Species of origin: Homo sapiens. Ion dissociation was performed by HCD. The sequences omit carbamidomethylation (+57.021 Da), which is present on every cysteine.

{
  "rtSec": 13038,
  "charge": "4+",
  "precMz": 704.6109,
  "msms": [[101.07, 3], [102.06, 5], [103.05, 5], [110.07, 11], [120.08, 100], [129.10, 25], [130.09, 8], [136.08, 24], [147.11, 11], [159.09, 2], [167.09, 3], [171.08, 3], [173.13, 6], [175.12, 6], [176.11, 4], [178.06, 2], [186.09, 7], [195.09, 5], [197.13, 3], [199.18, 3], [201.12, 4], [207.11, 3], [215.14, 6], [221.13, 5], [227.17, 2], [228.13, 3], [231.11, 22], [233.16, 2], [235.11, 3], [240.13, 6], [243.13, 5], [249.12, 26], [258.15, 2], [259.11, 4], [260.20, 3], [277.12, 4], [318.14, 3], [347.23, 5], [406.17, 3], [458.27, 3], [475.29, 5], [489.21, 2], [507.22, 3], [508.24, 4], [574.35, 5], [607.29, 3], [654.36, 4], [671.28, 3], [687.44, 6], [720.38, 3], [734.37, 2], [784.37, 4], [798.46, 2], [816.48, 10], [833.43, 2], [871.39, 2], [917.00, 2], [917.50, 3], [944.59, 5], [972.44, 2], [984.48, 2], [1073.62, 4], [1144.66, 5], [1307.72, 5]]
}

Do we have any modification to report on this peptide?
Yes, it carries oxidation on M9.

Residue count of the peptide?
Residues: 24.

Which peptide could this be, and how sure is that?
EFFTSIGHM[Oxidation]TDLIYAEKELVQSLK
Posterior probability: 99%

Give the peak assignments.
y1	147.11
y2	260.20
y3	347.23
y4	475.29
y5	574.35
y6	687.44
y7	816.48
y8	944.59
y9	1073.62
y10	1144.66
y11	1307.72
y11^2+	654.36
b2	277.12
y1-H2O	129.10
y1-NH3	130.09
y4-NH3	458.27
b2-H2O	259.11
b3-H2O	406.17
b4-H2O	507.22
a1	102.06
a2	249.12
GH-CO internal	167.09
SI-CO internal	173.13
GH internal	195.09
LI-CO internal	199.18
SI internal	201.12
YA-CO internal	207.11
EL-CO internal	215.14
LI internal	227.17
VQ internal	228.13
YA internal	235.11
EK-H2O internal	240.13
EL internal	243.13
EK internal	258.15
immonium Q	101.07
immonium H	110.07
immonium F	120.08
immonium Y	136.08

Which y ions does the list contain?
y1, y2, y3, y4, y5, y6, y7, y8, y9, y10 and y11.

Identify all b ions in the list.
b2.

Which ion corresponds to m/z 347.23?
m/z 347.23, ion y3, the last 3 residues (SLK), charge 1+.